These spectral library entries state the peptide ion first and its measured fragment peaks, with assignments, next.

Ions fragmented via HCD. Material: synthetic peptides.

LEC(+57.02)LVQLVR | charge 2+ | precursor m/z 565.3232
133.043 6 C(cam) immonium
175.119 19 y1
199.180 1
215.139 33 a2
227.174 2
233.165 1
243.134 60 b2
246.127 3 internal C(+57.02)L-CO
274.121 4 internal C(+57.02)L
274.187 16 y2
290.080 1 internal EC(+57.02)
312.156 2
373.189 4 internal C(+57.02)LV
375.169 2 a3
385.152 3 b3-H2O
387.271 15 y3
397.244 1
403.164 37 b3
425.239 9
431.160 2
435.254 2
435.749 3 y7-NH3^2+
444.260 75 y7^2+
484.222 3
488.254 4 a4
499.775 3 y8-H2O^2+
502.236 3 internal EC(+57.02)LV
508.782 15 y8^2+
513.775 2
515.330 47 y4
516.249 15 b4
524.311 1
547.312 5
556.321 8 parent-H2O^2+
556.816 8 parent-NH3^2+
587.323 4 a5
614.399 50 y5
615.316 15 b5
676.335 1
725.368 1 b6-H2O
727.483 36 y6
743.374 6 b6
856.459 8 b7
870.478 1
887.513 100 y7
902.507 3
955.527 8 b8
998.538 1 y8-H2O
1016.556 8 y8
Estimated probability: 0.99